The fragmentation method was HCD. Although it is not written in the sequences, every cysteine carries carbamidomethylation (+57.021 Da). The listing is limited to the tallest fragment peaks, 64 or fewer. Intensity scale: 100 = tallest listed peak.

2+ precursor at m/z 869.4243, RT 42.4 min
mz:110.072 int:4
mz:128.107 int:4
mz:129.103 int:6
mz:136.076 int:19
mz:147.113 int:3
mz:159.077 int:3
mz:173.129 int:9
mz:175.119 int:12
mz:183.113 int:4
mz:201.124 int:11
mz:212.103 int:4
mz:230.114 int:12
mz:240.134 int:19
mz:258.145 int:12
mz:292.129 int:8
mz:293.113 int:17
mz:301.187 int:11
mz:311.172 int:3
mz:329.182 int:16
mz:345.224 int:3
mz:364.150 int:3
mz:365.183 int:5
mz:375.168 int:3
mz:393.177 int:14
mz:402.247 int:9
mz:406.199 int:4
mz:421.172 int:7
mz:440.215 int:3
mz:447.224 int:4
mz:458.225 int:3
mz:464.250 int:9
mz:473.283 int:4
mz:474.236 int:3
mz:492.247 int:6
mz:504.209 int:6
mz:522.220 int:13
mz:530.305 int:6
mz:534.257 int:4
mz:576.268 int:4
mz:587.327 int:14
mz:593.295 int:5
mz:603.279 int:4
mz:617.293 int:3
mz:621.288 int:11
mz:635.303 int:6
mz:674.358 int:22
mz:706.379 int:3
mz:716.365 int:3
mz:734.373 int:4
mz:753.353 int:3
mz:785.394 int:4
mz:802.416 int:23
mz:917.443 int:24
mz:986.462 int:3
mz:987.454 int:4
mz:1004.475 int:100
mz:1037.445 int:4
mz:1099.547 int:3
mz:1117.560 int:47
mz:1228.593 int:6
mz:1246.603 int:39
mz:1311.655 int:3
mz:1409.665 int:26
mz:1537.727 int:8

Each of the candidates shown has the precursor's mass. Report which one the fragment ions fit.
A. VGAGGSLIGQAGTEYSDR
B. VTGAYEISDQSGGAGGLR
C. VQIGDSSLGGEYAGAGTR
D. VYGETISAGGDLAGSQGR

B. Number of matched b and y ions: 1 for A, 20 for B, 1 for C and 3 for D.

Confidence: almost certain
Ion assignments: immonium Y (136.08), int. TG (159.08), a2 (173.13), y1 (175.12), b2-18 (183.11), b2 (201.12), int. TGA-18 (212.10), int. TGA (230.11), b3-18 (240.13), b3 (258.15), int. GAY (292.13), int. YE (293.11), a4 (301.19), b4-18 (311.17), b4 (329.18), y3 (345.22), int. AYE (364.15), int. TGAY (393.18), y4 (402.25), int. YEI (406.20), int. GAYE (421.17), a5 (464.25), y5 (473.28), b5-18 (474.24), b5 (492.25), y6 (530.31), y7 (587.33), a6 (593.30), b6-18 (603.28), b6 (621.29), y8 (674.36), a7 (706.38), b7-18 (716.37), b7 (734.37), y9-17 (785.39), y9 (802.42), y10 (917.44), y11-18 (986.46), y11-17 (987.45), y11 (1004.48), y12-18 (1099.55), y12 (1117.56), y13-18 (1228.59), y13 (1246.60), y14 (1409.67), y16 (1537.73)